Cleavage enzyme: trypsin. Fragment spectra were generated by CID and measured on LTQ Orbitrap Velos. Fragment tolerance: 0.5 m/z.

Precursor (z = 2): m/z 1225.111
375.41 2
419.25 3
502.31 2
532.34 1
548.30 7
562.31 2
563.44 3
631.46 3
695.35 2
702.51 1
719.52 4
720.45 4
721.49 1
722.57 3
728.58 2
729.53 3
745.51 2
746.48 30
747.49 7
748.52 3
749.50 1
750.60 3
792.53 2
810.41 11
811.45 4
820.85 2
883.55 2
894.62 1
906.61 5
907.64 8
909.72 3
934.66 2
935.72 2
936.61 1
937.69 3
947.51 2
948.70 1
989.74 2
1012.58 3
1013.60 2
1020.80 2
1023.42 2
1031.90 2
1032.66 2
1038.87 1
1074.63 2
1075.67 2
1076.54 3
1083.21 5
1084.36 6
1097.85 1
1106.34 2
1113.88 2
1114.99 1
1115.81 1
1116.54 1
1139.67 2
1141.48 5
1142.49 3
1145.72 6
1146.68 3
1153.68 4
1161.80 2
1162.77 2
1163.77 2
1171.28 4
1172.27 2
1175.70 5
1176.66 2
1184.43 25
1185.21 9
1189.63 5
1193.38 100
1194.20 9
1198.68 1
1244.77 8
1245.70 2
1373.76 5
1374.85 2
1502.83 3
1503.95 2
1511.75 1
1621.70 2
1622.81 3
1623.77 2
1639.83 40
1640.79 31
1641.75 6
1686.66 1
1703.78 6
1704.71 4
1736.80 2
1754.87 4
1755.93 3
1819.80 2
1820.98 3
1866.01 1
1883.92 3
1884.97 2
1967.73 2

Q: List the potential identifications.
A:
1) (itraq8)-NM(ox)EDHEEVRNEPTPK(itraq8), 99%

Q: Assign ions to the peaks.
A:
- 746.48: y4
- 1145.72: y7
- 1244.77: y8
- 1373.76: y9
- 1502.83: y10
- 1639.83: y11
- 1754.87: y12
- 419.25: b1
- 810.41: b4
- 1076.54: b6
- 1703.78: b11
- 631.46: y3-H2O
- 729.53: y4-NH3
- 1622.81: y11-NH3
- 747.49: y4 M+1
- 811.45: b4 M+1
- 1146.68: y7 M+1
- 1245.70: y8 M+1
- 1374.85: y9 M+1
- 1503.95: y10 M+1
- 1623.77: y11-NH3 M+1
- 1640.79: y11 M+1
- 1704.71: b11 M+1
- 1755.93: y12 M+1

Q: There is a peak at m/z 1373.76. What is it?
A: m/z 1373.76 is labelled y9, which refers to the last 9 residues (EVRNEPTPK), charge 1+.

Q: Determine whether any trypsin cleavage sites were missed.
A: Yes: after R9 (1 in all).

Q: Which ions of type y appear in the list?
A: y4, y7, y8, y9, y10, y11 and y12.